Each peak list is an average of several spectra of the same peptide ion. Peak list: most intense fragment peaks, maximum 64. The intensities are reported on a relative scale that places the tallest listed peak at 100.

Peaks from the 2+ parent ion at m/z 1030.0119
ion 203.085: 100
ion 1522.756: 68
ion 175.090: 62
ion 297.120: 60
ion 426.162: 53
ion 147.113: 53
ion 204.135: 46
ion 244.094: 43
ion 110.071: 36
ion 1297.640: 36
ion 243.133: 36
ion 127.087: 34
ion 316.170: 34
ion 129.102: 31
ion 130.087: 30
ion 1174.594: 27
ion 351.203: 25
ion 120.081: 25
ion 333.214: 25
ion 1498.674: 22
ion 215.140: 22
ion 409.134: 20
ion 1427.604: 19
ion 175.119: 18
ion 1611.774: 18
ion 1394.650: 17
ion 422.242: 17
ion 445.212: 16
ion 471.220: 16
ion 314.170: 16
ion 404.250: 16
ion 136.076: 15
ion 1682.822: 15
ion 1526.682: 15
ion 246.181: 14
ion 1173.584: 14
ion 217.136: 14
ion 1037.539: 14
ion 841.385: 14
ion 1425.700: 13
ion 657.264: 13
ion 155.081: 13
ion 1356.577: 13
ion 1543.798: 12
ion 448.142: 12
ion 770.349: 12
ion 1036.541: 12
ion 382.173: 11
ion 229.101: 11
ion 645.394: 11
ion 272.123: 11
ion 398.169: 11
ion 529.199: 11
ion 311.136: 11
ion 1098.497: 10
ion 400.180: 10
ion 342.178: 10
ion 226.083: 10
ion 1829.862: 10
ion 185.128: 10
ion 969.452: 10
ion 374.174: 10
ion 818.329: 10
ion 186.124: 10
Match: AMIEAGAAAVHF[Deamidated]EDQLASVK, 99%
Mods: deamidation on F12
Formula: C90H143N23O30S
Calculated mass: 2058.0092 Da
Matched intensity: 33%
Protein: Isocitrate lyase (aceA, P0A9G6)
Species: Escherichia coli
Annotated peaks: 147.113 is y1, 246.181 is y2, 333.214 is y3, 404.250 is y4, 645.394 is y6, 203.085 is b2, 316.170 is b3, 445.212 is b4, 129.102 is y1-H2O, 130.087 is y1-NH3, 175.090 is a2, 314.170 is IEA internal, 374.174 is MIE internal, 110.071 is imm. H, 120.081 is imm. F

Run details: The biological material was derived from Escherichia coli. The technique used to fragment the peptides was HCD.